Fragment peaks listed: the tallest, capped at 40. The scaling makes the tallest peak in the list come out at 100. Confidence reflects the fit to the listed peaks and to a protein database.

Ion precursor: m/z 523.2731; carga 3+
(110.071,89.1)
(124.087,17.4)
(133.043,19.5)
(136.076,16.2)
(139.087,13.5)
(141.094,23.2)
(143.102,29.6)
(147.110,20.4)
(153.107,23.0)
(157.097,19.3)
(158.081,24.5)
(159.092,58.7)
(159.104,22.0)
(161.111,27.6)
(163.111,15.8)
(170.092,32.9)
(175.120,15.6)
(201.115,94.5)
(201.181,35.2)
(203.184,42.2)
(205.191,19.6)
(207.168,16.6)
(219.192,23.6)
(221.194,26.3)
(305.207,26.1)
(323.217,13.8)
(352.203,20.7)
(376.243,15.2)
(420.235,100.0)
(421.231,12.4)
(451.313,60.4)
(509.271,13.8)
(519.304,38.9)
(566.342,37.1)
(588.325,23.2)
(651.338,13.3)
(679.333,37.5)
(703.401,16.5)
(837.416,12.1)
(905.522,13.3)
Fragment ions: 451.313: y1 +K[+304.2054] | 566.342: y2 +D | 703.401: y3 +H | 352.203: y3++ | 420.235: b1 +[+304.2054]-D | 519.304: b2 +V | 679.333: b3 +C[+57.0215] | 651.338: a3 | 110.071: imm H | 133.043: imm C(cam) | 159.092: imm W
Top candidate: [+304.2054]-DVC[+57.0215]WHDK[+304.2054] [99%]
Elemental formula: C55[13C]14H106N18[15N]2O19S; Monoisotopic mass: 1566.8074 Da; Error: -6.3 ppm; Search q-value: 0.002; Termini: one end was not made by the enzyme

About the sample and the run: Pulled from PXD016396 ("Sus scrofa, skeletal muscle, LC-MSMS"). The material is from Sus scrofa domesticus. Conditions of this sample: run type: fraction series; strain: Duroc x Landrace x Large White crossbred; material: longissimus dorsi skeletal muscle; multiplexed diets: control (1.31% lysine), lysine deficiency (0.83% lysine), lysine rescue, pooled reference; fraction: 8. Proteolysis: trypsin. These are HCD spectra acquired on Orbitrap Fusion.